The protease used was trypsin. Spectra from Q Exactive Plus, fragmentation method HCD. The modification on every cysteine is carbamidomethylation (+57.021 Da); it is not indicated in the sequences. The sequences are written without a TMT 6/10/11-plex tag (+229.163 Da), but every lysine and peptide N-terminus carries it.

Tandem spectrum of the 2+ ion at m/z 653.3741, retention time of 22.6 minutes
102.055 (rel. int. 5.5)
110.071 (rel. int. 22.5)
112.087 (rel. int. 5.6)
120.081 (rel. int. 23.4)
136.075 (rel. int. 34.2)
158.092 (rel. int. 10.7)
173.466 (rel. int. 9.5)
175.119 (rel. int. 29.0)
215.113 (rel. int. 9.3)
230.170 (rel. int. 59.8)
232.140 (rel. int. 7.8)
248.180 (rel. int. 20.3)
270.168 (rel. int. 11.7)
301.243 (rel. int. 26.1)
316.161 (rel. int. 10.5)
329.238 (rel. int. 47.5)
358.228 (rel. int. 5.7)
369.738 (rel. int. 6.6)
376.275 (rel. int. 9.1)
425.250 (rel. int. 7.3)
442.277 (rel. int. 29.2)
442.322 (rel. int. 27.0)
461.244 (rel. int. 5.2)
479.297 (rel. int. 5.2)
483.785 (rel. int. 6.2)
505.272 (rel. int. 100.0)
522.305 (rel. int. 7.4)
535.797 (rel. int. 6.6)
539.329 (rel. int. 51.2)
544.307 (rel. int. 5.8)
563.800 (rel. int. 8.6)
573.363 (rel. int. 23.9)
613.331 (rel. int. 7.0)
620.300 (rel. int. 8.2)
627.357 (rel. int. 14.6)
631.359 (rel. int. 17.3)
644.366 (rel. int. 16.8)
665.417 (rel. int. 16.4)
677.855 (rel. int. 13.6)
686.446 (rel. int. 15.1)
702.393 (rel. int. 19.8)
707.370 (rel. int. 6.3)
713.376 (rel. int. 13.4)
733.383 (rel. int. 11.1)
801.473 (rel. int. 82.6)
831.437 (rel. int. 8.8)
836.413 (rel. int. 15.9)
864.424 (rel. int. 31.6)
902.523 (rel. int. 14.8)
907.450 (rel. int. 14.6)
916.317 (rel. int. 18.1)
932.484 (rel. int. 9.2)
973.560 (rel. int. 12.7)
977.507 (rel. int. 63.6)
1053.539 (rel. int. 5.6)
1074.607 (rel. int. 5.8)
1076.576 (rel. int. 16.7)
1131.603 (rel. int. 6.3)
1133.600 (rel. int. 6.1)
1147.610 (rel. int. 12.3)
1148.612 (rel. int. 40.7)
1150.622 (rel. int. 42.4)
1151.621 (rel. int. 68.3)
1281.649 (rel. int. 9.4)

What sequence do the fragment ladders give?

Converting the precursor at m/z 653.3741 (2+) to neutral mass gives 1304.734 Da.

y ladder, read from the C-terminal end, beginning with water plus a proton (19.018):
y1 175.119: +156.101 = R
y2 232.140: +57.021 = G
y(n) 505.272: +273.132 = perhaps C(+57.02) + L/I (order unknown)
y(n) 620.300: +115.028 = D
y(n) 733.383: +113.083 = L/I
y(n) 864.424: +131.041 = M
y(n) 977.507: +113.083 = L/I
Step from the last y ion to MH+: 328.23 = V with the terminal +229.16

The b series is read from the N-terminus and starts from a proton (1.007):
b1 329.238: +328.231 = V with the terminal +229.16
b2 442.322: +113.084 = L/I
b3 573.363: +131.041 = M
b4 686.446: +113.083 = L/I
b5 801.473: +115.027 = D
b6 902.523: +101.050 = T
b7 973.560: +71.037 = A
b8 1074.607: +101.047 = T
Step from the last b ion to MH+ less water: 213.12 = perhaps G + R, or N + V (order unknown)

The match is the peptide VIMLDTATGR. Its calculated mass is 1304.733 Da. The steps do not tell L from I, so the letters chosen there are not shown by the ladders.

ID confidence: almost certain
Labelled peaks: 112.09 (R-NH3 immonium), 158.09 (y1-NH3), 175.12 (y1), 215.11 (y2-NH3), 230.17 (cleaved tag), 232.14 (y2), 301.24 (a1), 316.16 (y3-NH3), 329.24 (b1), 442.32 (b2), 505.27 (y5), 573.36 (b3), 620.30 (y6), 644.37 (p-H2O++), 686.45 (b4), 733.38 (y7), 801.47 (b5), 864.42 (y8), 902.52 (b6), 973.56 (b7), 977.51 (y9), 1074.61 (b8)